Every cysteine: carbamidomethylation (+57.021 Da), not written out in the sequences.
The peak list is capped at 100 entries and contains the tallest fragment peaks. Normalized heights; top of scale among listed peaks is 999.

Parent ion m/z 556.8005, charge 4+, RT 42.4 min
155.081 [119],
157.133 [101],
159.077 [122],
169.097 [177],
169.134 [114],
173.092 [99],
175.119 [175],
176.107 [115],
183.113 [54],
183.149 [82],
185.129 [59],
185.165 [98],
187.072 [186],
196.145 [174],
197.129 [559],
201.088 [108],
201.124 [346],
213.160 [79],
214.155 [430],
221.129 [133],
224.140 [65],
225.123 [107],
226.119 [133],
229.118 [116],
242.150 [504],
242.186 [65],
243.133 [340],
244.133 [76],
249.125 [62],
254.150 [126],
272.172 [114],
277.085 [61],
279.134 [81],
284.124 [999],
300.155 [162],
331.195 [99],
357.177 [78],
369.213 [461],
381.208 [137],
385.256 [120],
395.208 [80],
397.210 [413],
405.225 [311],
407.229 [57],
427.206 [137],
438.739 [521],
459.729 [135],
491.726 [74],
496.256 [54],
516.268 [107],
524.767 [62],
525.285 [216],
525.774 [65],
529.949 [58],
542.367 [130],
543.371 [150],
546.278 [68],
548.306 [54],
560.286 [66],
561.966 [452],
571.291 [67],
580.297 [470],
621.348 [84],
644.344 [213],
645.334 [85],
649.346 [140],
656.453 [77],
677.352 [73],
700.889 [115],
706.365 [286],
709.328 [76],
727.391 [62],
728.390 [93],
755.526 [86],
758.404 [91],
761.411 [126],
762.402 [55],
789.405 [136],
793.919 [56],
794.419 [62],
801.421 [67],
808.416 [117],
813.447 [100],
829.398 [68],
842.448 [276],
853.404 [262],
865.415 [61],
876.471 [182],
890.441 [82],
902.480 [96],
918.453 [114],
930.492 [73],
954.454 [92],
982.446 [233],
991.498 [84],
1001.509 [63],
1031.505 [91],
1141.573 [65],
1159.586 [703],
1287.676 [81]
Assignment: ADIQIPADIKPADGRFGAGPSK
Estimated confidence: 99%
Chemical formula: C98H158N28O31 | Calculated monoisotopic mass: 2223.1648 Da | Error: +3.6 ppm | Explained intensity: 37% | Backbone bonds with an ion: 11 of 21 | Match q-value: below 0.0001 | Protein: Phosphoserine aminotransferase (serC, A0ABY6I9B9) | Residues: 2-23 | Neutral mass: 2223.173 Da | Residues whose order the peaks leave open: A1-D2, Q4-I5, P11-A12, G14-G19, P20-K22
Fragment annotation: 331.20 y3; 876.47 y9; 438.74 y9^2; 991.50 y10; 496.26 y10^2; 1159.59 y12; 580.30 y12^2; 1287.68 y13; 644.34 y13^2; 700.89 y14^2; 758.40 y15^2; 793.92 y16^2; 842.45 y17^2; 561.97 y17^3; 187.07 b2; 300.16 b3; 221.13 y5-H2O^2; 645.33 y7-H2O; 1141.57 y12-H2O; 571.29 y12-H2O^2; 159.08 a2; 226.12 int AGP; 284.12 int PAD; 357.18 int DIQ; 397.21 int IPAD; 794.42 y16^2+i

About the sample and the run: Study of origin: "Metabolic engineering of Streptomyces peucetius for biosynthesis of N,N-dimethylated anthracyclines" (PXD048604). Material from Streptomyces peucetius subsp. caesius was analysed. Protein cleavage by trypsin. The mass spectrometer used was Q Exactive HF, with HCD as the fragmentation method.